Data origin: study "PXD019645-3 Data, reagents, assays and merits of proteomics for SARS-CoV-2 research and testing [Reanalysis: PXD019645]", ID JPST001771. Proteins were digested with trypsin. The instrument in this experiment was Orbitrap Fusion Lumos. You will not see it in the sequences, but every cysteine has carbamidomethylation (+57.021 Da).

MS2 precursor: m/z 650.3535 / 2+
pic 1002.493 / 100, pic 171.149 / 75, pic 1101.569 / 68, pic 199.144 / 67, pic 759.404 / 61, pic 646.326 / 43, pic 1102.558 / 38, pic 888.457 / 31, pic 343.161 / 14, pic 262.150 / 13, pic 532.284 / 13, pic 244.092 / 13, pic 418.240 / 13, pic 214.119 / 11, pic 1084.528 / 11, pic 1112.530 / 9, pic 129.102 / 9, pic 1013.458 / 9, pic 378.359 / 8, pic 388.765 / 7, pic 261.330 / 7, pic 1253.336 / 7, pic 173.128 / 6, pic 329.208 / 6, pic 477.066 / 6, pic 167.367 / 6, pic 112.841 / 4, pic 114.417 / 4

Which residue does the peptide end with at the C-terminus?
R = arginine.

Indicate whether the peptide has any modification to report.
No modification to report.

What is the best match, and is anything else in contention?
- VVVNELNNGVSR (confidence 99%)

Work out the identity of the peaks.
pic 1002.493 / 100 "y9", pic 171.149 / 75 "a2", pic 1101.569 / 68 "y10", pic 199.144 / 67 "b2", pic 759.404 / 61 "y7", pic 646.326 / 43 "y6", pic 1102.558 / 38 "unknown", pic 888.457 / 31 "y8", pic 343.161 / 14 "int. VNE", pic 262.150 / 13 "y2", pic 532.284 / 13 "y5", pic 244.092 / 13 "int. NE", pic 418.240 / 13 "y4", pic 214.119 / 11 "int. VN", pic 1084.528 / 11 "y10-NH3", pic 1112.530 / 9 "unknown", pic 129.102 / 9 "unknown", pic 1013.458 / 9 "unknown", pic 378.359 / 8 "unknown", pic 388.765 / 7 "unknown", pic 261.330 / 7 "unknown", pic 1253.336 / 7 "unknown", pic 173.128 / 6 "unknown", pic 329.208 / 6 "unknown", pic 477.066 / 6 "unknown", pic 167.367 / 6 "unknown", pic 112.841 / 4 "unknown", pic 114.417 / 4 "unknown"

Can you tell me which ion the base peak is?
m/z 1002.493 represents y9, namely the last 9 residues (NELNNGVSR), charge 1+.

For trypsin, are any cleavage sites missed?
No, none.